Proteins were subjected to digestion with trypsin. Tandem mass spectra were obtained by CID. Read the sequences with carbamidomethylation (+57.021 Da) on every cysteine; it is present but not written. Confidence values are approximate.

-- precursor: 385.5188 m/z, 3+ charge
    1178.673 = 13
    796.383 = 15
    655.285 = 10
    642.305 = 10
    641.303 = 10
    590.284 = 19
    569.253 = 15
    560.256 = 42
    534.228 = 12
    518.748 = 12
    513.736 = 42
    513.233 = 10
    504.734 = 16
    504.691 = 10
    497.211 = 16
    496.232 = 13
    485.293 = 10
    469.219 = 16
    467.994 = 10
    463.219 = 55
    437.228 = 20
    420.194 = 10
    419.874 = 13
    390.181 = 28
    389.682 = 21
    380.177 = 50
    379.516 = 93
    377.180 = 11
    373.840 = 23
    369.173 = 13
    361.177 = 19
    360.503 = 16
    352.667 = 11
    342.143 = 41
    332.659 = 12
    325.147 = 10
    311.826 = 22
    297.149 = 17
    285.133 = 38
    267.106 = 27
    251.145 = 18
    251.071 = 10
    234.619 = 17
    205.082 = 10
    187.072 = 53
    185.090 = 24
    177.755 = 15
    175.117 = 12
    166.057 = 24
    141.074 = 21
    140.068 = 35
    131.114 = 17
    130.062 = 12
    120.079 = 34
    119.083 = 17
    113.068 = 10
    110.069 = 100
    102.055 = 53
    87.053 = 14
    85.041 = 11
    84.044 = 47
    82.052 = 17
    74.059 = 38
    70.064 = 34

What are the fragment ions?
* 205.082 = y2
* 342.143 = y3
* 641.303 = y5
* 389.682 = y6(2+)
* 463.219 = y7(2+)
* 513.736 = y8(2+)
* 377.180 = b3
* 187.072 = y2-H2O
* 504.734 = y8-H2O(2+)
* 496.232 = b4-H2O
* 497.211 = b4-NH3
* 796.383 = b6-NH3
* 379.516 = precursor-H2O(3+)
* 437.228 = int. HWL
* 74.059 = imm. T
* 84.044 = imm. E-H2O
* 102.055 = imm. E
* 110.069 = imm. H
* 120.079 = imm. F

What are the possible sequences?
QTFHWLHEG (firm)

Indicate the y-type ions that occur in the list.
y2, y3, y5, y6, y7 and y8.

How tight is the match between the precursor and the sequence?
Theory gives m/z 385.5174; the error is then +3.5 ppm.

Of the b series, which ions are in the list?
b3.

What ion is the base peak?
That peak, m/z 110.069, is imm. H: the immonium ion of histidine.